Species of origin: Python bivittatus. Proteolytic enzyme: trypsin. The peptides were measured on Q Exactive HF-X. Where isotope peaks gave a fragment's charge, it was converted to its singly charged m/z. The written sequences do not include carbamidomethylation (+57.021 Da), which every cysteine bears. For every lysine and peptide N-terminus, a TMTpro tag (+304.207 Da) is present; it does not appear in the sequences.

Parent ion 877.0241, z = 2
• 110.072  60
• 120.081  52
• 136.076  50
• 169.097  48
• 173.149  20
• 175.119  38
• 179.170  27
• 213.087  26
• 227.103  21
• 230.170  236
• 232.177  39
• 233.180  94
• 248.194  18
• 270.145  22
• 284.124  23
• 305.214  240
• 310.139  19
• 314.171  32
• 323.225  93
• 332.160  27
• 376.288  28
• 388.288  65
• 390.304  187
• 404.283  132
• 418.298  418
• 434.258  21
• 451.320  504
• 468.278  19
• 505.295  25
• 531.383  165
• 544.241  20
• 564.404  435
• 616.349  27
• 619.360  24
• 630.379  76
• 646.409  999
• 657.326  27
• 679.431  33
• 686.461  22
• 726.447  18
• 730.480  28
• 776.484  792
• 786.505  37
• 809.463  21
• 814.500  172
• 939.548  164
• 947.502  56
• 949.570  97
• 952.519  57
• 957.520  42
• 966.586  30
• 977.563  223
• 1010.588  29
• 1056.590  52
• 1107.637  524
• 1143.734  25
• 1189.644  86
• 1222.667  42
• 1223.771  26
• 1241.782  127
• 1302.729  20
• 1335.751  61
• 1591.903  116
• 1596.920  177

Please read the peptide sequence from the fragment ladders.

At charge 2+, a precursor m/z of 877.0241 gives a neutral mass of 1752.034 Da.

Start at 19.018 (water plus a proton) and follow the y series from the C-terminus:
y1 451.320: +432.302 = K(+304.21)
y2 564.404: +113.084 = L/I
y3 679.431: +115.027 = D
y4 776.484: +97.053 = P
y5 939.548: +163.064 = Y
y6 1010.588: +71.040 = A
y7 1107.637: +97.049 = P
y8 1222.667: +115.030 = D
y9 1335.751: +113.084 = L/I
Final y -> MH+: 417.29 = L/I with the terminal +304.21

b ions, from the N-terminus, starting at a proton (1.007):
b1 418.298: +417.291 = L/I with the terminal +304.21
b2 531.383: +113.085 = L/I
b3 646.409: +115.026 = D
b5 814.500: +168.091 = perhaps A + P (order unknown)
b6 977.563: +163.063 = Y
b8 1189.644: +212.081 = perhaps D + P (order unknown)
b9 1302.729: +113.085 = L/I
From the final b ion to the whole peptide (MH+ minus water): 432.30 = K(+304.21)

The peptide ILDPAYPDIK is the match, with a theoretical mass of 1752.032 Da. The masses do not tell L from I, so that choice is not read from the ladders.

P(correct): 0.99
Identified fragments: 451.32 -> y1 | 564.40 -> y2 | 679.43 -> y3 | 776.48 -> y4 | 939.55 -> y5 | 1010.59 -> y6 | 1107.64 -> y7 | 1222.67 -> y8 | 1335.75 -> y9 | 418.30 -> b1 | 531.38 -> b2 | 646.41 -> b3 | 814.50 -> b5 | 977.56 -> b6 | 1189.64 -> b8 | 1302.73 -> b9 | 390.30 -> a1 | 786.51 -> a5 | 949.57 -> a6 | 169.10 -> internal PA | 213.09 -> internal DP | 284.12 -> internal DPA | 332.16 -> internal PAY | 544.24 -> internal PAYPD | 657.33 -> internal PAYPDI | 136.08 -> Y immonium | 305.21 -> cleaved tag